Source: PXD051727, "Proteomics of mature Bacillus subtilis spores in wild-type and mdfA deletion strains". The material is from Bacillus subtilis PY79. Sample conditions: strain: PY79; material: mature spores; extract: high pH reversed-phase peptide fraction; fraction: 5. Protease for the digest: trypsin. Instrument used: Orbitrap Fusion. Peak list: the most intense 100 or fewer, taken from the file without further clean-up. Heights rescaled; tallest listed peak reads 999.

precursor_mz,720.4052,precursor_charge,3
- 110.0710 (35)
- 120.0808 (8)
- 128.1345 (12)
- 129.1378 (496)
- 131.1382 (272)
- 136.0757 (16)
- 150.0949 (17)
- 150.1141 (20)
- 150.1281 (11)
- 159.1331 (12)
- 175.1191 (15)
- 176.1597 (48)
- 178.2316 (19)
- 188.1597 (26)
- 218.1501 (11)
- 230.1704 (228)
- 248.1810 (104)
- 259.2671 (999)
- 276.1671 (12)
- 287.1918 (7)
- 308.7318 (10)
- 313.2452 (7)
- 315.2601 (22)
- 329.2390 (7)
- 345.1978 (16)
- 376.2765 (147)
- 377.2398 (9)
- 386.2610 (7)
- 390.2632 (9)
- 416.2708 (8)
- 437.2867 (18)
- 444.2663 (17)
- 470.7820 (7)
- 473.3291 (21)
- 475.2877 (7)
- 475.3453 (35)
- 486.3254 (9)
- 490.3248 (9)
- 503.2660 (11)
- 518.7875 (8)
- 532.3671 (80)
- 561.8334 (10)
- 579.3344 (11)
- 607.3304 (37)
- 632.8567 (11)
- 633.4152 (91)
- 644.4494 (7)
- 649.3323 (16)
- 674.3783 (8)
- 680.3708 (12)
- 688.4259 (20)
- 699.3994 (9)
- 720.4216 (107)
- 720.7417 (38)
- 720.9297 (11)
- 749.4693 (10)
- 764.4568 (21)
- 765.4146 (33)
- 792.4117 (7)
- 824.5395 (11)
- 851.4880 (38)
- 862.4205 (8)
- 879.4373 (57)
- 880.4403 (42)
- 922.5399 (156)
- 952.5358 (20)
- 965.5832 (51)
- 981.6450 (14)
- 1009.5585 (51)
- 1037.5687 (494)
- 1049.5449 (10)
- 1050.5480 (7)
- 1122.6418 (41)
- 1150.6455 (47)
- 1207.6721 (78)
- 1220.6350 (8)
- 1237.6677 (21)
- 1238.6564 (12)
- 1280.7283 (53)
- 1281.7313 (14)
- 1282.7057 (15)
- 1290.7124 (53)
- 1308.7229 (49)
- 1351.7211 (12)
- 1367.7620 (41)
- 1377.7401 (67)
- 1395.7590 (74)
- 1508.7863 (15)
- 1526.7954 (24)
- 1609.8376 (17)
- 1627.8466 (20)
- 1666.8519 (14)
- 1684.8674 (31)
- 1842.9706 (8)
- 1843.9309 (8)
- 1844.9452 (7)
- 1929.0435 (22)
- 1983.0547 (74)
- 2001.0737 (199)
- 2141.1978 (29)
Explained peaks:
376.2765 → y1
475.3453 → y2
532.3671 → y3
633.4152 → y4
764.4568 → y5
851.4880 → y6
952.5358 → y7
1009.5585 → y8
1122.6418 → y9
1237.6677 → y10
287.1918 → b1
644.4494 → b2
922.5399 → b4
1037.5687 → b5
1150.6455 → b6
1207.6721 → b7
1308.7229 → b8
1395.7590 → b9
1526.7954 → b10
1627.8466 → b11
1684.8674 → b12
1220.6350 → y10-17
1290.7124 → b8-18
1377.7401 → b9-18
1508.7863 → b10-18
1609.8376 → b11-18
1666.8519 → b12-18
1280.7283 → a8
1367.7620 → a9
136.0757 → Imm-Y
230.1704 → intact tag
128.1345 → reporter ion
129.1378 → reporter ion
131.1382 → reporter ion
1281.7313 → a8 13C
Best candidate: [TMT6plex]-GK[TMT6plex]YDDIGTSMTGVK[TMT6plex]
Confidence: very high, 99%
Mods: a TMT 6/10/11-plex tag on the N-terminus, a TMT 6/10/11-plex tag on K2 and a TMT 6/10/11-plex tag on K14; Calculated monoisotopic mass: 2158.1912 Da; Explained intensity: 54%; Bond coverage: 12 of 13; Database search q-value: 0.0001; Source protein: Glycine betaine-binding protein OpuAC (opuAC, P46922); Species: Bacillus subtilis; Measured neutral mass: 2158.194 Da; Order not shown by the fragments: Y3-D4